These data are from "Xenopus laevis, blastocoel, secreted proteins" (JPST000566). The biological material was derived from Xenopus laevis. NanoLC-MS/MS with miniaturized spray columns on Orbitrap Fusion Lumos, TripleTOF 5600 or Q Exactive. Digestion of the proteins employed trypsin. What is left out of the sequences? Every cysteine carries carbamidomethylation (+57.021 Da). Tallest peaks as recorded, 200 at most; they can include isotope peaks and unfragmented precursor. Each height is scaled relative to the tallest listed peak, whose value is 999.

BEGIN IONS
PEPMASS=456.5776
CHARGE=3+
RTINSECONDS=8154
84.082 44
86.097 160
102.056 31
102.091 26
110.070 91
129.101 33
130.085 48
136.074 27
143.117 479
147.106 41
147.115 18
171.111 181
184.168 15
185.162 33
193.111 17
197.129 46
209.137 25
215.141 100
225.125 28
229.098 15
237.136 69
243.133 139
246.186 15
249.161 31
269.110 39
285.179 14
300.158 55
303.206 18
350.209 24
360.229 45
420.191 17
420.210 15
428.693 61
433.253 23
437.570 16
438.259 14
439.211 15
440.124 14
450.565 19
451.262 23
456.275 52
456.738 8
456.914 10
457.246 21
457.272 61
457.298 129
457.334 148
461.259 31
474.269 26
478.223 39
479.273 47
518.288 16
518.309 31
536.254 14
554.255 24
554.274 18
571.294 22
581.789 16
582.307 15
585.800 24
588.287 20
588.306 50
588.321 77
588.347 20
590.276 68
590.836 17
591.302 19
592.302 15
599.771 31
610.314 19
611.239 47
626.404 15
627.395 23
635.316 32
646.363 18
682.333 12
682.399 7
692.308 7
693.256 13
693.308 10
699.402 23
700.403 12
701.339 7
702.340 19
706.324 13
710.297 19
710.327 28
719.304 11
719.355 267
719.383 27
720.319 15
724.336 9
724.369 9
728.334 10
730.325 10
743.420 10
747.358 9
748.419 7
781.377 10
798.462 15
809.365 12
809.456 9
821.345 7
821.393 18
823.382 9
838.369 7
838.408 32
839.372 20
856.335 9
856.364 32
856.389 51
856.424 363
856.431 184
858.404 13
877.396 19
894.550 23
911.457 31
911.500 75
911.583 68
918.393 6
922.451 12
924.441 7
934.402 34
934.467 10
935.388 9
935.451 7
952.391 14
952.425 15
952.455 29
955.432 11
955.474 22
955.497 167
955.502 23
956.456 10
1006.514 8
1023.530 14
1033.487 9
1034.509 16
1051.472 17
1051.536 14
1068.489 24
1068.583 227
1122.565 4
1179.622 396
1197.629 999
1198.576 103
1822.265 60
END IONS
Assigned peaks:
y1 +K	147.115
y2 +V	246.186
y3 +G	303.206
y4 +G	360.229
y5 +N	474.269
y6 +N	588.306
y7 +M	719.355
y8 +H	856.424
y9 +V	955.474
y10 +L	1068.583
y11 +E	1197.629
y12³⁺ +L	437.570
b2 +GL	171.111
b3 +E	300.158
b11	1122.565
y1-H2O	129.101
y1-NH3	130.085
y6-NH3	571.294
y7-NH3	702.340
y8-NH3	839.372
y8-NH3²⁺	420.191
y10-NH3	1051.536
y11-H2O	1179.622
b8-NH3	877.396
b8-NH3²⁺	439.211
a2	143.117
parent-H2O³⁺	450.565
internal VH-CO	209.137
internal LE-CO	215.141
internal LE-H2O	225.125
internal NN	229.098
internal VH	237.136
internal LE	243.133
internal HM	269.110
internal ELVH	479.273
immonium K-NH3	84.082
immonium L/I	86.097
immonium E	102.056
immonium H	110.070
Possible identities:
  GLELVHMNNGGVK | 99%
Modifications: none
Calculated mass: 1366.7027 Da
Error: +6.0 ppm
Explained intensity: 58%
Cleavages seen: 12 of 12
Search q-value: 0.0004
Neutral mass: 1366.711 Da
Residues whose order the peaks leave open: none